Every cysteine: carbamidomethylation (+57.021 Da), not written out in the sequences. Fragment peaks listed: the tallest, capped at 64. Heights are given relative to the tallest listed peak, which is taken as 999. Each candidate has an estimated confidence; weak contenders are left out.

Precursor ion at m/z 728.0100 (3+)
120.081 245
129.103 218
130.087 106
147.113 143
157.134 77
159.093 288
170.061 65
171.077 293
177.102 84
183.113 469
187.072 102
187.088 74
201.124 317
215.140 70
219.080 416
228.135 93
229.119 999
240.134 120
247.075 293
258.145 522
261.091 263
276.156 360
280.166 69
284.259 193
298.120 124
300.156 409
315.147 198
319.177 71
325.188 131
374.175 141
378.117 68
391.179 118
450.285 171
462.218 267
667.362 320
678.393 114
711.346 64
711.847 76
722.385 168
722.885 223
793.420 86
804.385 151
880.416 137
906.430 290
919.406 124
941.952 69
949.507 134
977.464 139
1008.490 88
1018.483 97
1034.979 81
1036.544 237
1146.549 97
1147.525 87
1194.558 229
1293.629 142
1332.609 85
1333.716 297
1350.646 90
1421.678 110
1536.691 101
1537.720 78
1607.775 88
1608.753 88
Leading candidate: LDAAGFWQVWQRFDADEK
Confidence: 90%
PTMs: none
Chemical formula: C101H140N26O29
Calculated mass: 2181.0280 Da
Cleavages seen: 14 of 17
From protein: Secretagogin (SCGN, O76038)
Protein positions: 12-29
Organism: Homo sapiens
Peak labels:
147.113 y1
276.156 y2
391.179 y3
462.218 y4
880.416 y7
1008.490 y8
1194.558 y9
1293.629 y10
1421.678 y11
711.346 y11²⁺
1607.775 y12
804.385 y12²⁺
906.430 y14²⁺
941.952 y15²⁺
977.464 y16²⁺
1034.979 y17²⁺
229.119 b2
300.156 b3
1018.483 b17²⁺
129.103 y1-H2O
130.087 y1-NH3
258.145 y2-H2O
187.088 y3-H2O²⁺
201.124 a2
187.072 int. DA
228.135 int. QV
315.147 int. WQ
120.081 immonium F
159.093 immonium W
711.847 y11²⁺+i
Likely interfering peptide: DMMELVQPSISGVDLDKFR/3 at m/z 727.36, with b2 247.075, b3 378.117, y3 450.285, y5 678.393, y6 793.420, y8 949.507, y9 1036.544, y12 1333.716

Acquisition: The sample analysed here came from Homo sapiens. Digestion was done with trypsin. Fragmentation mode: HCD.